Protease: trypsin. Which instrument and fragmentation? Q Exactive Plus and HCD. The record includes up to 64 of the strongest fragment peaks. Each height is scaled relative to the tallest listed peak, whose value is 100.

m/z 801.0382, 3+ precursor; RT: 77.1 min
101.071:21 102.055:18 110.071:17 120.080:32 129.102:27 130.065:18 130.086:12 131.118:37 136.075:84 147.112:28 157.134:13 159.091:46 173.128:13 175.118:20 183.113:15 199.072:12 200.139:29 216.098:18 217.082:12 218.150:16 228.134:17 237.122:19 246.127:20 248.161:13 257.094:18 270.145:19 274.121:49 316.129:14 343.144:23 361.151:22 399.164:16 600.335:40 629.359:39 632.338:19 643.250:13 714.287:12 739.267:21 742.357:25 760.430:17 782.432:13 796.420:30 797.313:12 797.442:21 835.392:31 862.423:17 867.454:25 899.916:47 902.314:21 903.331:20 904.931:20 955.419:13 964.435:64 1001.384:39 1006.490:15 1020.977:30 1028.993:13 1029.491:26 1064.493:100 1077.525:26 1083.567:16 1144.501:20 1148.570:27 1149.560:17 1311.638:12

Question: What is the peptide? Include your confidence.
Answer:
1. IC[+57.0215]SLEEADATYAAMDKGEITGR	99%

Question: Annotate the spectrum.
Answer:
E immonium: 102.055
Y immonium: 136.075
y1: 175.118
a2: 246.127
b2: 274.121
b3-H2O: 343.144
b3: 361.151
y6: 632.338
y14++: 742.357
y7: 760.430
y16++: 835.392
y17++: 899.916
y18-H2O++: 955.419
y18++: 964.435
y9: 1006.490
y19++: 1020.977
y20++: 1064.493
y10: 1077.525
y21++: 1144.501
y11: 1148.570
y12: 1311.638